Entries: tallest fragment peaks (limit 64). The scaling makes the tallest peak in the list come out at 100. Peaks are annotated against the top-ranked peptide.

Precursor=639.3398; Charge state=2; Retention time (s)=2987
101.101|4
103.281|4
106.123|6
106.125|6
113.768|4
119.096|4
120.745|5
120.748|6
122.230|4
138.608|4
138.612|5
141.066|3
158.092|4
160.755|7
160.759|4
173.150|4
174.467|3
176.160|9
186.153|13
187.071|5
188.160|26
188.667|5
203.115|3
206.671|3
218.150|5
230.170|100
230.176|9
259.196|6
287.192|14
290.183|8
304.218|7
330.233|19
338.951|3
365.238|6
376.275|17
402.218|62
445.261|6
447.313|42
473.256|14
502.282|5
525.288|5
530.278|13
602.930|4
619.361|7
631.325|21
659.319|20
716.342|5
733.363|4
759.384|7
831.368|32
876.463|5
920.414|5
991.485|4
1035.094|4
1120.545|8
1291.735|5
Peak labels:
* 376.275 = y1 +K[TMT6plex]
* 447.313 = y2 +A
* 619.361 = y4 +GD
* 876.463 = y7 +AGE
* 991.485 = y8 +D
* 287.192 = b1 +[TMT6plex]-G
* 402.218 = b2 +D
* 473.256 = b3 +A
* 530.278 = b4 +G
* 659.319 = b5 +E
* 716.342 = b6 +G
* 831.368 = b7 +D
* 259.196 = a1
* 445.261 = a3
* 502.282 = a4
* 631.325 = a5
* 187.071 = int DA
* 230.170 = tag ion
Assignment: [TMT6plex]-GDAGEGDAK[TMT6plex]
Conf.: 99%
Next best: none found
Mods: a TMT 6/10/11-plex tag on the N-terminus and a TMT 6/10/11-plex tag on K9
Chemical formula: C47[13C]8H90N12[15N]2O20
Theoretical neutral mass: 1276.6665 Da
Error: -1.1 ppm
Share of listed intensity explained: 62%
Bond coverage: 8 of 8
Source protein: Metastasis-associated protein MTA3 (MTA1-like, A0A0B4KG70)
Residues: 502-510
Taxon: Drosophila melanogaster
Observed mass: 1276.665 Da
Order not shown by the fragments: none

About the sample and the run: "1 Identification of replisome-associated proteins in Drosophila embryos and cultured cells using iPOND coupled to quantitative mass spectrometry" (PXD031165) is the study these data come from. Taxon: Drosophila melanogaster. Conditions of this sample: material: whole embryos; time: 3-5 h after egg laying (post-MZT); extract: iPOND streptavidin pull-down of EdU-labelled nascent chromatin; multiplexed conditions: EdU pulse and thymidine chase replicates. Peptides were generated by digestion with trypsin. Fragmentation method: HCD.